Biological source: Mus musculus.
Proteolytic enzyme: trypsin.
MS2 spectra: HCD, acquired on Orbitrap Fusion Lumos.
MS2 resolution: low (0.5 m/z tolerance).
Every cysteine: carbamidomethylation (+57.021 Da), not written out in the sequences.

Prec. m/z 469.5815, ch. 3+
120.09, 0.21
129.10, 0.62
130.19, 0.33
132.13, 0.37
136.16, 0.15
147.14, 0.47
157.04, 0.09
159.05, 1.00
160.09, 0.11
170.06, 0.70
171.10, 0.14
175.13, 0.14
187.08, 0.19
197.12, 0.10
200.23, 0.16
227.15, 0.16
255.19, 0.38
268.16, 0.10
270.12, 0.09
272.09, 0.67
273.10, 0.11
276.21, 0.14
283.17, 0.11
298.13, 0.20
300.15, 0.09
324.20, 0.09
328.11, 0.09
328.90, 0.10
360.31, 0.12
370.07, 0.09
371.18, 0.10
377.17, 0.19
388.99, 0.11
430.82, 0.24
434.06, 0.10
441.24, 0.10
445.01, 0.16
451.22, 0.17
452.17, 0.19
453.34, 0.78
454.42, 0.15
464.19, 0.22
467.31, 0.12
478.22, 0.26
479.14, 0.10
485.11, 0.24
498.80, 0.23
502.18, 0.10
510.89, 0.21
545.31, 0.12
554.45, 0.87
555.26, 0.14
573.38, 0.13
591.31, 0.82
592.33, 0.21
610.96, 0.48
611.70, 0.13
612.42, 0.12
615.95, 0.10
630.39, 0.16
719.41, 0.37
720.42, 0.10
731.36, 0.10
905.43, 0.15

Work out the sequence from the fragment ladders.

The precursor ion (m/z 469.5815, charge 3+) has a neutral mass of 1405.723 Da.

We read the y series from the C-terminus, starting from water plus a proton (19.018):
y1 147.14: +128.12 = K/Q
y2 276.21: +129.07 = E
y3 377.17: +100.96 = T
y4 478.22: +101.05 = T
y5 591.31: +113.09 = L/I
y6 719.41: +128.10 = K/Q
y7 905.43: +186.02 = W
Gap between the last y ion and the whole peptide (MH+): 501.30 = an unassigned stretch

Series: b; read from: N-terminus; start: a proton (1.007):
b2 300.15: +299.14 = tentatively L/I + W, order unknown
b4 502.18: +202.03 = tentatively A + M, or D + S, or T + T, order unknown

These steps get as far as {299.14}{202.03}W(K/Q)LTTE(K/Q), leaving the gaps open. Leu and Ile weigh the same, so both are written L.

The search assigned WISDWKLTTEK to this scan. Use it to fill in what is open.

299.14: WI, 299.163 by calculation
202.03: SD, 202.059 by calculation
Whole peptide: calculated 1405.724 Da, measured 1405.723.

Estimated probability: 0.99
Peaks accounted for: [(159.05, "imm W"), (554.45, "y9 2+"), (591.31, "y5"), (453.34, "y7 2+"), (272.09, "a2"), (129.10, "y1-H2O"), (610.96, "y10 2+"), (147.14, "y1"), (719.41, "y6"), (478.22, "y4"), (510.89, "y8 2+"), (592.33, "y5 isotope"), (377.17, "y3"), (905.43, "y7"), (276.21, "y2"), (360.31, "y6 2+"), (479.14, "y4 isotope"), (502.18, "b4"), (720.42, "y6 isotope"), (300.15, "b2")]